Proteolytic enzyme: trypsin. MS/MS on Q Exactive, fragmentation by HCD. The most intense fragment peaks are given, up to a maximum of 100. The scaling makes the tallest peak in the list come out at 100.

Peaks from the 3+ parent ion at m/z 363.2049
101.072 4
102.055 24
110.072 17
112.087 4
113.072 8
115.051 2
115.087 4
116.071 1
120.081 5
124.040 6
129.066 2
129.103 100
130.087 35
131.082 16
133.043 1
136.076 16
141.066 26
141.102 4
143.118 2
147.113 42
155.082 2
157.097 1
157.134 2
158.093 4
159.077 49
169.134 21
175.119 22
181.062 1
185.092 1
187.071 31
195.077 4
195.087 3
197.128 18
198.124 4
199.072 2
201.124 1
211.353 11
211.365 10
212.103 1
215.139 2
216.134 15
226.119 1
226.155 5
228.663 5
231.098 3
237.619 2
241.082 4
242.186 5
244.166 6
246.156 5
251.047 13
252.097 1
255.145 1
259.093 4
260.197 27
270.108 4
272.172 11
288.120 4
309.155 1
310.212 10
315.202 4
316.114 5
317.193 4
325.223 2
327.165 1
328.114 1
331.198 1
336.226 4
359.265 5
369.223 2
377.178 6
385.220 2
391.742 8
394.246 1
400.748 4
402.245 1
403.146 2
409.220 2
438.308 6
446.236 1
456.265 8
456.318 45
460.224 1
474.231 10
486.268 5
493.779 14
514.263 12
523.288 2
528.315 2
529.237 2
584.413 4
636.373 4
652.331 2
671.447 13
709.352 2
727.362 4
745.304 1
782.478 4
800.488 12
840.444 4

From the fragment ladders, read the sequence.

Neutral mass 1086.593 Da (precursor m/z 363.2049, 3+).

y series | from C-terminus | start H2O + H+ (19.018):
y1 147.113: +128.095 = K
y2 260.197: +113.084 = L/I
y3 359.265: +99.068 = V
y4 456.318: +97.053 = P
y5 584.413: +128.095 = K
y6 671.447: +87.034 = S
y7 800.488: +129.041 = E
Going from the last y ion to the whole peptide (MH+): 287.11 = a gap that fits T + W (order open)

b-ion series, N-terminus onward, starting at 1.007 (a proton):
b2 159.077: +158.070 = a gap that fits A + S, or G + T (order open)
b3 288.120: +129.043 = E

These singly charged ions give only part of the sequence: [158.070]EESKPVLK. Read L as L or I.

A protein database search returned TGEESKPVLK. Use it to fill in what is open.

The gap of 158.070 is TG, calculated 158.069.
Calculated mass 1086.592 Da; observed 1086.593 Da.

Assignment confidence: 0.99
Matched peaks: 147.113 -> y1 | 260.197 -> y2 | 359.265 -> y3 | 456.318 -> y4 | 228.663 -> y4++ | 584.413 -> y5 | 671.447 -> y6 | 336.226 -> y6++ | 800.488 -> y7 | 400.748 -> y7++ | 493.779 -> y9++ | 159.077 -> b2 | 288.120 -> b3 | 129.103 -> y1-H2O | 130.087 -> y1-NH3 | 242.186 -> y2-H2O | 438.308 -> y4-H2O | 782.478 -> y7-H2O | 391.742 -> y7-H2O++ | 456.265 -> y8-H2O++ | 141.066 -> b2-H2O | 270.108 -> b3-H2O | 131.082 -> a2 | 310.212 -> PVL internal | 316.114 -> GEE internal | 325.223 -> KPV internal | 403.146 -> GEES internal | 102.055 -> imm E